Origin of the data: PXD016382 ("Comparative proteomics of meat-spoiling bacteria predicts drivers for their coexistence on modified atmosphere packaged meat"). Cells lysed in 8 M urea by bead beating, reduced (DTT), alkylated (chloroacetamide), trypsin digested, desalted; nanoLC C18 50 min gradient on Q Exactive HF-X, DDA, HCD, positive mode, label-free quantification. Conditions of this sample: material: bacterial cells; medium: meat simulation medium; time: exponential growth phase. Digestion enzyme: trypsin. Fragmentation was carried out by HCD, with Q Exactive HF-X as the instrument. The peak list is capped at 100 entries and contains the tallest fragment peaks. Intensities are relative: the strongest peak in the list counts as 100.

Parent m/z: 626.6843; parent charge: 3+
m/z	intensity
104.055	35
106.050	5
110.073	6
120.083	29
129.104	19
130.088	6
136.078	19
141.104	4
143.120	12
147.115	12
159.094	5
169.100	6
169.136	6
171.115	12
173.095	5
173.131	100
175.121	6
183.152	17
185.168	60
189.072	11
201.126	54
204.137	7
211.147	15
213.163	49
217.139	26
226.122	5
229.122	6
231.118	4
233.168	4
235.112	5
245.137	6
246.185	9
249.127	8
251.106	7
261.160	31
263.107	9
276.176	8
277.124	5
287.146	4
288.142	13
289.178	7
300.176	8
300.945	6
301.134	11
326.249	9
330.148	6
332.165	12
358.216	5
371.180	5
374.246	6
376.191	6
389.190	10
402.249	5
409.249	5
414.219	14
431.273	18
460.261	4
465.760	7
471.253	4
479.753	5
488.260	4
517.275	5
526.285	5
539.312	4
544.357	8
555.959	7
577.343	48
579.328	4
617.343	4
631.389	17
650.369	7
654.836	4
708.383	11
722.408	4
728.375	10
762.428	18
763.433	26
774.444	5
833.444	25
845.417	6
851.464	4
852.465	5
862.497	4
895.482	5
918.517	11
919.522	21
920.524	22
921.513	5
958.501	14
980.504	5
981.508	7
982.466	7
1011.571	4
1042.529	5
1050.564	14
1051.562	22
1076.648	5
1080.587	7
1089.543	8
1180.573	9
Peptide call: VIPLFKDDELMPAYVK
Certainty: near certain, 99%
Next best: none found
Modifications: none | Monoisotopic mass: 1877.0009 Da | Mass error: +16.1 ppm | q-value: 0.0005 | Order not fixed by the main ion series: V1-I2, P3-L4, D7-L10, P12-A13
Fragment ions:
immonium M: 104.055
immonium F: 120.083
y1-18: 129.104
y1-17: 130.088
immonium Y: 136.078
y1: 147.115
a2: 185.168
b2: 213.163
y2: 246.185
y5^2: 289.178
int PAY: 332.165
int PLF: 358.216
y3: 409.249
y5: 577.343
y11^2: 654.836
y6: 708.383
y12^2: 728.375
y14^2: 833.444
y10: 1180.573